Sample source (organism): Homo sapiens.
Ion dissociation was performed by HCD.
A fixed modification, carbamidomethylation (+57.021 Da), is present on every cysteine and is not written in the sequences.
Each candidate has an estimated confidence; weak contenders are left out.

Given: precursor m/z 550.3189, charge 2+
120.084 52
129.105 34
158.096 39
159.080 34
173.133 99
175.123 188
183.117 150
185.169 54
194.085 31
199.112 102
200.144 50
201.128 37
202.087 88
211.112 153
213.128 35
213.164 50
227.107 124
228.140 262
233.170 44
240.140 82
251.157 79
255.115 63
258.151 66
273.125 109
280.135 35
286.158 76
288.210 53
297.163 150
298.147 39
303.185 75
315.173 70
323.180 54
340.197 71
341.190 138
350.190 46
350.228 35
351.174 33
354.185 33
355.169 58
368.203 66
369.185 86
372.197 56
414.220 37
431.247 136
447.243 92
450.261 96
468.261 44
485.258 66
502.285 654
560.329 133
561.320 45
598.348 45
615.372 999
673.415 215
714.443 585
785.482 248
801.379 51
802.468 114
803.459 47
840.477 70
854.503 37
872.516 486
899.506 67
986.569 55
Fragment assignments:
598.348 → b6
485.258 → y9-NH3^2
Possible peptides:
1. LNSAVIAQQR: low
Measured neutral mass: 1098.623 Da